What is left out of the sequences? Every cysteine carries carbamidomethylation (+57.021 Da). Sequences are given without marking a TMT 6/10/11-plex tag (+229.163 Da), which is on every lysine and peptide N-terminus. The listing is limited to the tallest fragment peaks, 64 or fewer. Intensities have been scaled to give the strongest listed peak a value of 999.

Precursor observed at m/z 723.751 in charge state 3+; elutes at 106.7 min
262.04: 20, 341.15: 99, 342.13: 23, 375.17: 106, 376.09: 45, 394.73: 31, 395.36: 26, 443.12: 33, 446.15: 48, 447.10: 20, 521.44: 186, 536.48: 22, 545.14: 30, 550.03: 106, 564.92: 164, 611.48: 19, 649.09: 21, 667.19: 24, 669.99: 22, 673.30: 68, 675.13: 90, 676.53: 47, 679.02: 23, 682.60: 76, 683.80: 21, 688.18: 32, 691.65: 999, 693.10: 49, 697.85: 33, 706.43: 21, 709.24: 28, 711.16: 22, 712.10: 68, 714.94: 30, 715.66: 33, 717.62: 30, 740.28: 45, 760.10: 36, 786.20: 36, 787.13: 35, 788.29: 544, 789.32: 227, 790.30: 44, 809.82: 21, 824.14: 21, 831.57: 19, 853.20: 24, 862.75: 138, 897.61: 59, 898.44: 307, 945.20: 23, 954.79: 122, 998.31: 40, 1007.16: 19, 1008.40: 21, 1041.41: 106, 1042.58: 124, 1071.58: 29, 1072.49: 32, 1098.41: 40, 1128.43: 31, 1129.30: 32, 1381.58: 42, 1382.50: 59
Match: LANFIPWGPASIQVALSR
Confidence: confident, 99%
Modifications: only the fixed ones
Chemical formula: C99[13C]4H162N25[15N]O25
Calculated monoisotopic mass: 2168.2309 Da
Intensity explained: 69%
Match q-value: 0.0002
Peak assignments: y2 (262.04), y3 (375.17), y4 (446.15), y4 iso1 (447.10), y10^2+ (521.44), y5 (545.14), y11^2+ (550.03), b8^2+ (564.92), y6 (673.30), b4 (675.13), y13^2+ (691.65), b5 (788.29), b5 iso1 (789.32), b14^2+ (862.75), b15^2+ (898.44), b16^2+ (954.79), y10 (1041.41), b7 (1071.58), y11 (1098.41), b8 (1128.43), y13 (1381.58)

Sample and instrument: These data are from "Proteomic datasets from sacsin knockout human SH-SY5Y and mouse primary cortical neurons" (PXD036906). The sample material stems from Mus musculus. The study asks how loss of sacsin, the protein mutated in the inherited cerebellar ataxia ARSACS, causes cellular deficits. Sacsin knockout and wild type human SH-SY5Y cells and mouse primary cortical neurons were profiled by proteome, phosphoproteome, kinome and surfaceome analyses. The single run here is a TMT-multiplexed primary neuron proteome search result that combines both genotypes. The peptides result from digestion with trypsin. Note that fragmentation was by CID. The fragment scans are low resolution (about ±0.5 m/z).